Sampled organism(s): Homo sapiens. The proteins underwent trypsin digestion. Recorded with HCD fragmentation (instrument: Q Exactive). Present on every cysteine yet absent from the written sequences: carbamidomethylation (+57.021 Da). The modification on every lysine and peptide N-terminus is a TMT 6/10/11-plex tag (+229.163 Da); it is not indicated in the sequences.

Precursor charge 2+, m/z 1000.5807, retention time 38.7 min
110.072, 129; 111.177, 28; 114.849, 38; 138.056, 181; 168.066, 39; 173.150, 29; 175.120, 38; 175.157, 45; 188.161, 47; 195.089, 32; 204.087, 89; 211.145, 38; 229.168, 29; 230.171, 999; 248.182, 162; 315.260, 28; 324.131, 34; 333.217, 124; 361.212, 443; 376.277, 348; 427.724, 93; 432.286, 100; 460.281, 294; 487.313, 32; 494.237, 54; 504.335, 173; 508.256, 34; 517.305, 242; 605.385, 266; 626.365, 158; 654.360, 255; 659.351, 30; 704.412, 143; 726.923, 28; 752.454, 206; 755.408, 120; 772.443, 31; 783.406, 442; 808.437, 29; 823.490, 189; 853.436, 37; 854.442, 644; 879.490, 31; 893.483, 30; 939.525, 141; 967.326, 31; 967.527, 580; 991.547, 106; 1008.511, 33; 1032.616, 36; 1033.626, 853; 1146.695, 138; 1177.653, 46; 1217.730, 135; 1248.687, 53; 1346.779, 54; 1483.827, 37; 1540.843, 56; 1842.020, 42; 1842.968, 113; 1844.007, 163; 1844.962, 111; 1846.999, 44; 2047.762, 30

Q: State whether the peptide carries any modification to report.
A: No, none to report.

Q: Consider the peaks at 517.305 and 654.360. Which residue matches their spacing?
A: The interval measures 137.055 and matches histidine (H), residue mass 137.059.

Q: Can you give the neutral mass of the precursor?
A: 1999.147 Da; that is (m/z − 1.00728) times 2.

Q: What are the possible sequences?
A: MVGHEALPLAFTQK [confident]

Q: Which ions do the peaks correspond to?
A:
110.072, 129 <H immonium>; 111.177, 28 <n/a>; 114.849, 38 <n/a>; 138.056, 181 <n/a>; 168.066, 39 <n/a>; 173.150, 29 <n/a>; 175.120, 38 <n/a>; 175.157, 45 <n/a>; 188.161, 47 <n/a>; 195.089, 32 <internal-GH>; 204.087, 89 <n/a>; 211.145, 38 <internal-LP>; 229.168, 29 <n/a>; 230.171, 999 <tag ion>; 248.182, 162 <n/a>; 315.260, 28 <n/a>; 324.131, 34 <internal-GHE>; 333.217, 124 <a1>; 361.212, 443 <b1>; 376.277, 348 <y1>; 427.724, 93 <n/a>; 432.286, 100 <a2>; 460.281, 294 <b2>; 487.313, 32 <y2-NH3>; 494.237, 54 <n/a>; 504.335, 173 <y2>; 508.256, 34 <n/a>; 517.305, 242 <b3>; 605.385, 266 <y3>; 626.365, 158 <a4>; 654.360, 255 <b4>; 659.351, 30 <n/a>; 704.412, 143 <n/a>; 726.923, 28 <n/a>; 752.454, 206 <y4>; 755.408, 120 <a5>; 772.443, 31 <n/a>; 783.406, 442 <b5>; 808.437, 29 <n/a>; 823.490, 189 <y5>; 853.436, 37 <n/a>; 854.442, 644 <b6>; 879.490, 31 <n/a>; 893.483, 30 <n/a>; 939.525, 141 <a7>; 967.326, 31 <n/a>; 967.527, 580 <b7>; 991.547, 106 <n/a>; 1008.511, 33 <n/a>; 1032.616, 36 <n/a>; 1033.626, 853 <y7>; 1146.695, 138 <y8>; 1177.653, 46 <b9>; 1217.730, 135 <y9>; 1248.687, 53 <b10>; 1346.779, 54 <y10>; 1483.827, 37 <y11>; 1540.843, 56 <n/a>; 1842.020, 42 <n/a>; 1842.968, 113 <n/a>; 1844.007, 163 <n/a>; 1844.962, 111 <n/a>; 1846.999, 44 <n/a>; 2047.762, 30 <n/a>